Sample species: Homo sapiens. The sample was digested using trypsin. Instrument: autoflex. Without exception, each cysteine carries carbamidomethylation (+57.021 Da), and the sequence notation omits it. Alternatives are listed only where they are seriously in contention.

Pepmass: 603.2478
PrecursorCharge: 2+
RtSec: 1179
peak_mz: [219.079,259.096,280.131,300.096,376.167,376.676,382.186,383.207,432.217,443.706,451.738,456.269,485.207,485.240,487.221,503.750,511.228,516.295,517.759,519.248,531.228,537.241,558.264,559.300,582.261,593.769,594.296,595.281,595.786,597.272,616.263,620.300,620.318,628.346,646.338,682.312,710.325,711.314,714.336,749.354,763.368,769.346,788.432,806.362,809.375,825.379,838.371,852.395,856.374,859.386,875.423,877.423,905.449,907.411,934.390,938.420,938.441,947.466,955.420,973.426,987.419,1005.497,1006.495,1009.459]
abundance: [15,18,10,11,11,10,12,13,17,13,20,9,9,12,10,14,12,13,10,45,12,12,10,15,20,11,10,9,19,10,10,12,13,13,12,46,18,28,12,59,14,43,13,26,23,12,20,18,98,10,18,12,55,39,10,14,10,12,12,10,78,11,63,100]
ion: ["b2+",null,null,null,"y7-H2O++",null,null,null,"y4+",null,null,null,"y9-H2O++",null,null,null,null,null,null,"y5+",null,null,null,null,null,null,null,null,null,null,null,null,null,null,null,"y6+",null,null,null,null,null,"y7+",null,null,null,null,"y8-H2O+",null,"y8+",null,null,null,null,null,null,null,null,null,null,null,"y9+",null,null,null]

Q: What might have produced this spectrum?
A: SMMSSYSAADR - 99%

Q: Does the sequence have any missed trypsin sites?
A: No site was missed.

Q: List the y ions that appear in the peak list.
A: y4, y5, y6, y7, y8 and y9.